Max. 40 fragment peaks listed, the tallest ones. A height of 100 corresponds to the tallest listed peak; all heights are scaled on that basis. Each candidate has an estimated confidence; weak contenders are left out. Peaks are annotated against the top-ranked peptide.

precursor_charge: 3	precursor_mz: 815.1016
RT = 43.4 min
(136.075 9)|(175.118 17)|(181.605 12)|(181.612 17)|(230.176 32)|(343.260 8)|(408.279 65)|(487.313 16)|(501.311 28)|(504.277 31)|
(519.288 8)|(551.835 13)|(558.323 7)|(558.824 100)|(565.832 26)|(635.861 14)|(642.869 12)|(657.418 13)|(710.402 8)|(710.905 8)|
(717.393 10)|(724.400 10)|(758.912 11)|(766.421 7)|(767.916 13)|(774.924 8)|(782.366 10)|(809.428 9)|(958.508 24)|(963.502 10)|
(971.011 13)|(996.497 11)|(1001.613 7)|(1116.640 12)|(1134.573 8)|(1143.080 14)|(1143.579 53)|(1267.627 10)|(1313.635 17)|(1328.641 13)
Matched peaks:
y1 +R: 175.118
y4 +LSE: 504.277
y6 +YD: 782.366
y8 +TL: 996.497
y11 +PGY: 1313.635
b1 +(+229.16)-L: 343.260
b6 2+: 565.832
b8 2+ +PG: 642.869
b9 2+ +Y: 724.400
b10 2+ +T: 774.924
b10-NH3 2+: 766.421
p-NH3 3+: 809.428
Y immonium: 136.075
Ranking: {"(+229.16)-LK(+229.16)EGEDPGYTLYDLSER": 0.98}
Formula: C103[13C]8H173N23[15N]2O36 | Calculated monoisotopic mass: 2442.2684 Da | Matched intensity: 25% | From protein: Glutamate decarboxylase alpha (gadA, P58228) | Residues the ladder does not order: K2-D6, P7-G8, Y12-D13, L14-E16

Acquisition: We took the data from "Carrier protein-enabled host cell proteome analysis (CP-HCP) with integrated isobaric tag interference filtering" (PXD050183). The sample material stems from Escherichia coli. Recorded for this sample: strain: DH5-alpha; material: cell lysate digest; medium: LB broth. Enzyme used for proteolysis: trypsin. Fragmentation was carried out by HCD, with Orbitrap Fusion as the instrument.